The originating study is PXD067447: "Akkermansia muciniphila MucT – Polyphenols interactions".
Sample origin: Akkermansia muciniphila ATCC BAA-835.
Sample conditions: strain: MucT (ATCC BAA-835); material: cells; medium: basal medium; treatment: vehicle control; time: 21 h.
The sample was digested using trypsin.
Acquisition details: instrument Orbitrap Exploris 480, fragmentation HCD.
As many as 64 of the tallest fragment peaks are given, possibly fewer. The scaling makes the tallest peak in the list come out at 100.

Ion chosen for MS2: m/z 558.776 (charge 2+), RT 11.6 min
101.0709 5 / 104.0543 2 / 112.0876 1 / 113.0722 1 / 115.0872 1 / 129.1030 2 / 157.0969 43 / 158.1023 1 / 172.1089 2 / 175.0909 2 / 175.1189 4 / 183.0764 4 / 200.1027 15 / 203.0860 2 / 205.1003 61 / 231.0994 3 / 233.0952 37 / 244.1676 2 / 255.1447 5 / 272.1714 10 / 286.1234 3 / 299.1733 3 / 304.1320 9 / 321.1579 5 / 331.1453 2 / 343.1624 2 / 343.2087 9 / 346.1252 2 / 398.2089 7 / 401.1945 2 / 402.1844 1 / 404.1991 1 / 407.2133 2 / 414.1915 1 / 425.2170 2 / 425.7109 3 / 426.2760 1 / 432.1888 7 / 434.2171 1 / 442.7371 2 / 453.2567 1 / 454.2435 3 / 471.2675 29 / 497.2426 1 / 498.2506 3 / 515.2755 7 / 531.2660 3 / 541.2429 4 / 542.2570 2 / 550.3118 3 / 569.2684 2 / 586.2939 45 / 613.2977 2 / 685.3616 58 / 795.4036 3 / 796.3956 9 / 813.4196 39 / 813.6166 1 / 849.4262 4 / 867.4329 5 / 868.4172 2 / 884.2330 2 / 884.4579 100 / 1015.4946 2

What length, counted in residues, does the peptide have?
A total of 10 residues.

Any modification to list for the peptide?
No reportable modification.

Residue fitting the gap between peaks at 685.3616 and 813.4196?
Peak-to-peak difference 128.0580; matches glutamine (Q), residue mass 128.0586.

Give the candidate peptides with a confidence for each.
TMAQVDQAPR - 0.99

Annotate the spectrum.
{"y(8)+": 884.46, "a(2)+": 205.10, "y(6)+": 685.36, "y(5)+": 586.29, "y(7)+": 813.42, "b(2)+": 233.10, "y(4)+": 471.27, "int(AQ)": 200.10, "y(2)+": 272.17, "b(3)+": 304.13, "y(7)-NH3+": 796.40, "y(3)+": 343.21, "y(7)-H2O++": 398.21, "b(4)+": 432.19, "imm Q": 101.07, "y(8)-NH3+": 867.43, "y(2)-NH3+": 255.14, "y(1)+": 175.12, "y(7)-H2O+": 795.40, "y(4)-NH3+": 454.24, "b(3)-H2O+": 286.12, "int(AQV)": 299.17, "imm M": 104.05, "int(MAQ)": 331.15, "y(9)+": 1015.49, "y(5)-NH3+": 569.27, "y(8)++": 442.74, "y(7)++": 407.21, "int(MA)": 203.09, "int(MA-CO)": 175.09, "int(AQ-CO)": 172.11, "int(QVD)": 343.16, "imm R-NH3": 112.09, "y(8)-NH3++": 434.22, "a(4)+": 404.20, "y(4)-H2O+": 453.26}